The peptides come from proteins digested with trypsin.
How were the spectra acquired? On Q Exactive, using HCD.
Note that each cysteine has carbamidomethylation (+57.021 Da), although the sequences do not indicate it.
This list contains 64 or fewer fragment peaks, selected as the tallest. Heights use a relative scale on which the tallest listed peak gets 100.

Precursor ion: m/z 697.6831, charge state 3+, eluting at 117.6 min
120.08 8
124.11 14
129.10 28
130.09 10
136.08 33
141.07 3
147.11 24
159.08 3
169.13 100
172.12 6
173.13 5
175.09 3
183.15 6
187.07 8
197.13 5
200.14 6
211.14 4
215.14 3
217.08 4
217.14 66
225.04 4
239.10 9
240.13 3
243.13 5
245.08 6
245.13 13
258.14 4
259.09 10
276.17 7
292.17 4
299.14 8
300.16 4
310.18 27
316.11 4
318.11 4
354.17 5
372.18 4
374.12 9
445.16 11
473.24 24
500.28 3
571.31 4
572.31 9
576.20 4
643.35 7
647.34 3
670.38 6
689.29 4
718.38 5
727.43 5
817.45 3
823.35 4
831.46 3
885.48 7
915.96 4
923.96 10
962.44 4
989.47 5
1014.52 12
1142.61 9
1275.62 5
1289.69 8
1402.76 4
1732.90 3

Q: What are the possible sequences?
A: IMADEELFKELEAVYYK
Confidence: 0.99

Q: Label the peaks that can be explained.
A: 120.08 [imm. F], 129.10 [y1-H2O], 130.09 [y1-NH3], 136.08 [imm. Y], 147.11 [y1], 159.08 [internal AD-CO], 187.07 [internal AD], 215.14 [internal EL-CO], 217.08 [internal DE-CO], 217.14 [a2], 240.13 [internal KE-H2O], 243.13 [internal EL], 245.08 [internal DE], 245.13 [b2], 258.14 [internal KE], 259.09 [internal EE], 276.17 [internal FK], 292.17 [y2-H2O], 300.16 [internal EAV], 310.18 [y2], 316.11 [internal ADE], 318.11 [internal MAD], 374.12 [internal DEE], 445.16 [internal ADEE], 473.24 [y3], 500.28 [internal KELE], 572.31 [y4], 643.35 [y5], 689.29 [b6], 885.48 [y7], 923.96 [y15++], 989.47 [y16++], 1014.52 [y8], 1142.61 [y9], 1289.69 [y10], 1402.76 [y11]

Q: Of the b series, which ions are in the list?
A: b2 and b6.